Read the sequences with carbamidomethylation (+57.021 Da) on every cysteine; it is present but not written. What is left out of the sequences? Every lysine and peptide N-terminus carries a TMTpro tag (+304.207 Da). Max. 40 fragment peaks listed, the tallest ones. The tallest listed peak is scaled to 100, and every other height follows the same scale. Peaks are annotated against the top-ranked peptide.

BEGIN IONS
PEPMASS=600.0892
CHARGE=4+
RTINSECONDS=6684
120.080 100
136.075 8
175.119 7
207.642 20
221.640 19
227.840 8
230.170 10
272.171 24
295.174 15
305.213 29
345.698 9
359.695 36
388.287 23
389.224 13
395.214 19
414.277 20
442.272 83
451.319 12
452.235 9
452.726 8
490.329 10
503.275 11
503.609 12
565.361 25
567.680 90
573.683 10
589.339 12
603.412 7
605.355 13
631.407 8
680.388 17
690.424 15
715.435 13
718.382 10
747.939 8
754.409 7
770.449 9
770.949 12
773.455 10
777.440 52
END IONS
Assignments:
y1 +K: 451.319
y2 +N: 565.361
y3 +D: 680.388
y4 +P: 777.440
y4^2: 389.224
y7^2 +GKL: 690.424
y8^2 +N[Deamidated]: 747.939
b1 +H: 442.272
b1^2: 221.640
b2 +F: 589.339
b2^2: 295.174
b3 +E: 718.382
b3^2: 359.695
b4^2 +A: 395.214
b5^2 +N: 452.235
b8^2 +N[Deamidated]GK: 754.409
b8^3: 503.275
a1: 414.277
GK internal: 490.329
GKL internal: 603.412
N[Deamidated]GK internal: 605.355
immonium F: 120.080
cleaved tag: 305.213
b8^3+i: 503.609
Peptide matches:
1) HFEANN[Deamidated]GKLPDNK: confident
Mods: deamidation on N6
Formula: C88[13C]21H172N22[15N]6O31
Bond coverage: 11 of 12
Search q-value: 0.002
Protein match: Leucine--tRNA ligase, cytoplasmic (LARS1, Q9P2J5)
Organism: Homo sapiens
Neutral mass: 2396.328 Da

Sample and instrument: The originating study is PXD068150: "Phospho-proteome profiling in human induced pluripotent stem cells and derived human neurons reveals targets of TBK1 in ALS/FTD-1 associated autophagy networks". Sample from Homo sapiens. Conditions of this sample: method: TMTpro 18-plex, Orbitrap HCD MS2. Cleavage enzyme: trypsin. For these spectra the fragmentation method was HCD.